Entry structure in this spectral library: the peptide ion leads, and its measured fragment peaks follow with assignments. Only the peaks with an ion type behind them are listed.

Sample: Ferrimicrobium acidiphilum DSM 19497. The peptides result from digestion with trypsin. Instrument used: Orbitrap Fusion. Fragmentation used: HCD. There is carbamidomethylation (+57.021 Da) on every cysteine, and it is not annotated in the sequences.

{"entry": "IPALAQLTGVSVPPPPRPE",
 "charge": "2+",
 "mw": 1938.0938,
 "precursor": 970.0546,
 "mass_to_charge": [282.186, 692.370, 789.430, 964.598, 975.526, 1131.627, 1232.665, 1345.757, 1473.812, 1544.862],
 "h": [17, 25, 100, 18, 29, 25, 41, 24, 31, 27],
 "label": ["b3", "y6", "y7", "b10", "y9", "y11", "y12", "y13", "y14", "y15"]}
Posterior probability: 99%

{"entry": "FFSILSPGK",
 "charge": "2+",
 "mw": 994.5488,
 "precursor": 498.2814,
 "mass_to_charge": [120.081, 267.150, 301.188, 364.165, 388.220, 501.305, 701.420],
 "h": [98, 84, 100, 26, 23, 30, 89],
 "label": ["F immonium", "a2", "y3", "b3-H2O", "y4", "y5", "y7"]}
Posterior probability: 99%

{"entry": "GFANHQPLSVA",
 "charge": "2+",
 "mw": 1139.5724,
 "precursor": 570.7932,
 "mass_to_charge": [120.081, 159.113, 177.102, 183.149, 187.108, 189.123, 205.097, 211.144, 276.156, 376.678, 380.168, 433.219, 451.206, 467.731, 476.736, 486.291, 499.242, 517.265, 526.269, 527.237, 561.791, 638.268, 655.295, 752.347, 837.434, 848.410, 865.431, 924.465, 934.450, 952.461, 1033.522, 1051.530],
 "h": [17, 26, 19, 7, 40, 46, 10, 4, 10, 9, 4, 9, 10, 25, 34, 6, 4, 11, 9, 10, 4, 6, 71, 5, 8, 7, 68, 4, 100, 85, 4, 5],
 "label": ["F immonium", "internal SV-CO", "a2", "internal PL-CO", "internal SV", "y2", "b2", "internal PL", "y3", "b7++", "internal NHQ", "b8++", "internal ANHQ", "b9-H2O++", "b9++", "y5", "a5", "b10-H2O++", "b10++", "b5", "parent-H2O++", "b6-NH3", "b6", "b7", "a8", "b8-NH3", "b8", "a9", "b9-H2O", "b9", "b10-H2O", "b10"]}
Posterior probability: 99%